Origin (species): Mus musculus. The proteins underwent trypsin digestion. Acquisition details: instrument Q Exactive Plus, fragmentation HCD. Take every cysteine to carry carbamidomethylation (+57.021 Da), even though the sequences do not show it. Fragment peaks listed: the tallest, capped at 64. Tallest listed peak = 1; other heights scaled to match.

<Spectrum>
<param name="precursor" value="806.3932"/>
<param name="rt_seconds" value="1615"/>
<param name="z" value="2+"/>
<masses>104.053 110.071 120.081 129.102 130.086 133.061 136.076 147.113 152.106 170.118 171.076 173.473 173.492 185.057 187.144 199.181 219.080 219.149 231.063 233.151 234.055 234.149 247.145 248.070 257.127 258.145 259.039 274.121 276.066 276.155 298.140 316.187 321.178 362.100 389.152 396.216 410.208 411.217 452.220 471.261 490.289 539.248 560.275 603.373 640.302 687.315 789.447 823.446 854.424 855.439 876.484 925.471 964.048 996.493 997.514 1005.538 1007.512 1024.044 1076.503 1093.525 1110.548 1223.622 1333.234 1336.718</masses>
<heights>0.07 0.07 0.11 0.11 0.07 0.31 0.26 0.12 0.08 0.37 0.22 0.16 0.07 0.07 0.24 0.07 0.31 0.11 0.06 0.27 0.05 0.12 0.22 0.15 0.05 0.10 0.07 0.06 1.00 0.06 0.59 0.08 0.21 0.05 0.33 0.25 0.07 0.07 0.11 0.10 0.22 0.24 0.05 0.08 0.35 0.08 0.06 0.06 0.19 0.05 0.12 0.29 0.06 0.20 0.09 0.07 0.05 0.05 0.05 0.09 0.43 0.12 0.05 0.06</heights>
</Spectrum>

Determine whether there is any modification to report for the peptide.
Affirmative: hydroxyisobutyrylation on K8.

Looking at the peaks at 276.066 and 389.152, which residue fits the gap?
The difference is 113.086, which corresponds to leucine or isoleucine (L/I), residue mass 113.084.

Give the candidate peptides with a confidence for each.
1) DCLINAAK(hib)TSMSSK | 90%

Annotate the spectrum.
276.07 is b(2); 1110.55 is y(10); 640.30 is y(6); 389.15 is b(3); 219.08 is int SM; 925.47 is y(8); 539.25 is y(5); 321.18 is y(3); 996.49 is y(9); 854.42 is y(7); 248.07 is a(2); 234.15 is y(2); 147.11 is y(1); 1223.62 is y(11); 129.10 is y(1)-H2O; 452.22 is y(4); 471.26 is int NAAK(hib); 1093.53 is y(10)-NH3; 316.19 is int K(hib)T; 687.32 is b(6); 130.09 is y(1)-NH3; 104.05 is imm(M); 274.12 is int CL; 1336.72 is y(12); 257.13 is int NAA

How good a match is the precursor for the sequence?
With a calculated m/z of 806.3895, the error comes to +4.6 ppm.

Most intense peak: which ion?
The annotation at m/z 276.066 is b(2), which stands for the first 2 residues (DC), charge 1+.